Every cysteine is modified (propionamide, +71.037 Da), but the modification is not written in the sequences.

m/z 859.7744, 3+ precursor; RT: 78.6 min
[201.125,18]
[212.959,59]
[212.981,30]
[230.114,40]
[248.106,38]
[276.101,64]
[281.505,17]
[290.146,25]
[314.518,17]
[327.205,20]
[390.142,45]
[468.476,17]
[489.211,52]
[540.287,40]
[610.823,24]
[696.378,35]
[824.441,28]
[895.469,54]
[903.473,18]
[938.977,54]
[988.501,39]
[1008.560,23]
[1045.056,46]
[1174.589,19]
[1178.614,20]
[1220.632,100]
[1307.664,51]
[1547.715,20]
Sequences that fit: {"TCNVLVALEQQSPDIAQGVHLDR": 0.99}
Chemical formula: C109H181N33O37S | Bond coverage: 14 of 22 | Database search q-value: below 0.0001 | Protein's organism: Bos taurus | Measured neutral mass: 2576.301 Da
Peak assignments:
- a2, 248.106
- b2, 276.101
- y2, 290.146
- NVL internal, 327.205
- b3, 390.142
- b4, 489.211
- y4, 540.287
- y11++, 610.823
- y6, 696.378
- y7, 824.441
- y8, 895.469
- y16++, 903.473
- y17++, 938.977
- y18++, 988.501
- y9, 1008.560
- y19++, 1045.056
- y11, 1220.632
- y12, 1307.664

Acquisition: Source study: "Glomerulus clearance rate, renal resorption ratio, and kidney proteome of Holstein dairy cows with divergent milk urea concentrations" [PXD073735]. Biological source: Bos taurus. Conditions of this sample: strain: German Holstein; material: kidney cortex and medulla; medium: total mixed ration, 15% crude protein. Proteolytic enzyme: trypsin. Instrument of acquisition: Q Exactive HF.